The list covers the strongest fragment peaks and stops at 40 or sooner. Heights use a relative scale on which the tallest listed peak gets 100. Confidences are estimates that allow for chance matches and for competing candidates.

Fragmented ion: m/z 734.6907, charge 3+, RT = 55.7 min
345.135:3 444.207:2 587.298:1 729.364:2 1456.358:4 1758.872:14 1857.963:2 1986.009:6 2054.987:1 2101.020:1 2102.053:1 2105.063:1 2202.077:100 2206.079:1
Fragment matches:
1758.872 y16+
1857.963 y17+
1986.009 y19+
2101.020 y20+
345.135 b4+
444.207 b5+
2202.077 precursor+
What it could be:
- TDGAVPEIFGANYNTLLAGIK with a calcium ion in place of two protons (+37.947 Da); the site is not settled - 0.40
Observed mass: 2201.050 Da

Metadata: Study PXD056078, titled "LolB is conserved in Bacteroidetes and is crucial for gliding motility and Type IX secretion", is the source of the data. The origin of the sample is Flavobacterium johnsoniae. Enzyme used for proteolysis: trypsin. Instrument used: timsTOF Pro.